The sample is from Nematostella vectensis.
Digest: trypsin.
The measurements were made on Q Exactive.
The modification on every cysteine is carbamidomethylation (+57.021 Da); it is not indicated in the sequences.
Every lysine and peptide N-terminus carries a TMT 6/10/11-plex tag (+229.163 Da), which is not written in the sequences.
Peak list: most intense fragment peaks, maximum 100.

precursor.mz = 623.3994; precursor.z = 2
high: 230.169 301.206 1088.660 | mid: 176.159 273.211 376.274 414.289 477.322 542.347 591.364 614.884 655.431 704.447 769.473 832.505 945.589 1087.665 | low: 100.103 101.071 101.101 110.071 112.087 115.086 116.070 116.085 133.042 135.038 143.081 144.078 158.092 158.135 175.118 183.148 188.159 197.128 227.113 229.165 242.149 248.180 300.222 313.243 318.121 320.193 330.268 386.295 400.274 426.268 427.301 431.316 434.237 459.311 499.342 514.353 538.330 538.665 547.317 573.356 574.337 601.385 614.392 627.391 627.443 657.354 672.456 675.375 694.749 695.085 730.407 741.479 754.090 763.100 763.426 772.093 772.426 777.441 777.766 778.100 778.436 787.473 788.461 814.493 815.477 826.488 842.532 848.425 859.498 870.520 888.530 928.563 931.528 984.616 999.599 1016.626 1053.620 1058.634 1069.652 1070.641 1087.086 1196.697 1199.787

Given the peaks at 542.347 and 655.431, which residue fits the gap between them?
The residue mass of leucine or isoleucine (L/I) is 113.084, which matches the gap of 113.084.

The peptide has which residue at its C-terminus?
Lysine [K].

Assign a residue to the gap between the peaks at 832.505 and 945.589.
It works out to 113.084, which fits leucine or isoleucine (L/I) (residue mass 113.084).

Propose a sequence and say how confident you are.
ALQLNTK (prob. 0.99)

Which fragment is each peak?
cleaved tag 230.169; b1 301.206; b3 542.347; b2 414.289; y3 591.364; y4 704.447; y1 376.274; a1 273.211; prec-NH3++ 614.884; y2 477.322; y6 945.589; y5 832.505; b4 655.431; b5 769.473; a2 386.295; a3 514.353; y5-NH3 815.477; b6 870.520; prec-H2O++ 614.392; int. LQ 242.149; immonium Q 101.071; y3-NH3 574.337; a5 741.479; y2-H2O 459.311; a6 842.532; y5-H2O 814.493; y6-NH3 928.563; y3-H2O 573.356

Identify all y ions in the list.
y1, y2, y3, y4, y5 and y6.